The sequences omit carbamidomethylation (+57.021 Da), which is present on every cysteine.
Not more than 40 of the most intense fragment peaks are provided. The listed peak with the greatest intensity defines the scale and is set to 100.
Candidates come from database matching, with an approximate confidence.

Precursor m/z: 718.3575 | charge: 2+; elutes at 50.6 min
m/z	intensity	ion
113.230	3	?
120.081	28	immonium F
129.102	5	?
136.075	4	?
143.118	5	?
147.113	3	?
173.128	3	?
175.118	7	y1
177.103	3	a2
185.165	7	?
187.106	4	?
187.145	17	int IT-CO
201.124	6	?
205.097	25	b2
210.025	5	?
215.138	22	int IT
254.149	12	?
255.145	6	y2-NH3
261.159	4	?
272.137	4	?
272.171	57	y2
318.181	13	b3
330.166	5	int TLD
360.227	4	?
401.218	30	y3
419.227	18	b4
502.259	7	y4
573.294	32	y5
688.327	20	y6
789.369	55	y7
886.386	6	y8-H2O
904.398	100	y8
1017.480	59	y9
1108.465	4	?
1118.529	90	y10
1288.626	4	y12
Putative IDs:
* FGITLDTDATEPR (0.99)
Modified residues: none
Formula: C62H98N16O23
Calculated monoisotopic mass: 1434.6991 Da
Error: +1.0 ppm
Intensity explained: 89%
Bond coverage: 12 of 12
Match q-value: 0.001
Species: Amycolatopsis mediterranei
Order not fixed by the main ion series: none

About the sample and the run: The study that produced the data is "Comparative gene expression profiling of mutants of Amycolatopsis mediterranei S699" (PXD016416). The analysed material came from Amycolatopsis mediterranei S699. The sample: material: cells. Proteins were proteolysed with trypsin. The instrument in this experiment was Q Exactive.